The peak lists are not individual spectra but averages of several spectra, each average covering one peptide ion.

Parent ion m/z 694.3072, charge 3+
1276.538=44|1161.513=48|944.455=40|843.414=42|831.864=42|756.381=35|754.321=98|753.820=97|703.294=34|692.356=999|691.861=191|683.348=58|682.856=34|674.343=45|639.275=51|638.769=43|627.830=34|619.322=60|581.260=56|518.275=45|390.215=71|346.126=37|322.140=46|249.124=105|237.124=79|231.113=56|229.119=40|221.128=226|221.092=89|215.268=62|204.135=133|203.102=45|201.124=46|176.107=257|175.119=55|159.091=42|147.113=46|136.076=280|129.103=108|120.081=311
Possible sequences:
  FTYSVTYDGCTSHTGAWGK (99%)
Formula: C93H129N23O30S
Matched intensity: 38%
Peak assignments:
y1	147.113
y2	204.135
y3	390.215
y5	518.275
y6	619.322
y7	756.381
y8	843.414
y9	944.455
b2	249.124
y1-H2O	129.103
b2-H2O	231.113
a2	221.128
Imm-F	120.081
Imm-Y	136.076
Imm-W	159.091

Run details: The sample was sourced from Escherichia coli. The data were collected using HCD fragmentation.